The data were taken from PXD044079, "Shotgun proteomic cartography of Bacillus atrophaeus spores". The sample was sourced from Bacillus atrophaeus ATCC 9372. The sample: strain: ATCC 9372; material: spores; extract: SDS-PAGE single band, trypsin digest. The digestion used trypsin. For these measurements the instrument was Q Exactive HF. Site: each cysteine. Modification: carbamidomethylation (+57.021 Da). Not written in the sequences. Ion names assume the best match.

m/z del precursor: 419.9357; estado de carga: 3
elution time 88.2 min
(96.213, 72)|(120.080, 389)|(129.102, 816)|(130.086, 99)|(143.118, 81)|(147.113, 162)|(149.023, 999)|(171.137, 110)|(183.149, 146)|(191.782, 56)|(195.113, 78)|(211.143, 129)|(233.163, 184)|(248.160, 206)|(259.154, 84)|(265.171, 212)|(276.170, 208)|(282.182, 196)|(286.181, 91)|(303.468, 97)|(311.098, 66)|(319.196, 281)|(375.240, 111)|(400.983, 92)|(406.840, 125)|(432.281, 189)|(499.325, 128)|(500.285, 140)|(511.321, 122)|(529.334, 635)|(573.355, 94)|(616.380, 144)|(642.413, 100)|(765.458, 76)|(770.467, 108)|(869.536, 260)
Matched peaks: 147.113 [y1 +K]; 248.160 [y2 +T]; 319.196 [y3 +A]; 432.281 [y4 +L]; 529.334 [y5 +P]; 265.171 [y5²⁺]; 642.413 [y6 +L]; 770.467 [y7 +Q]; 869.536 [y8 +V]; 499.325 [y9²⁺ +K]; 616.380 [b5]; 129.102 [y1-H2O]; 130.086 [y1-NH3]; 511.321 [y5-H2O]; 233.163 [a2]; 183.149 [internal LP-CO]; 211.143 [internal LP]; 276.170 [internal FK]; 282.182 [internal PLA]; 375.240 [internal FKV]; 120.080 [immonium F]
Proposed sequence: LFKVQLPLATK
Certainty: 99%
PTMs: none
Formula: C61H104N14O14
Calculated mass: 1256.7856 Da
Bond coverage: 9 of 10
Source protein: Glycine betaine ABC transporter (Permease) (BATR1942_20140, A0ABM5M490)
Location: 197-207
Neutral mass: 1256.785 Da
Residues whose order the peaks leave open: L1-F2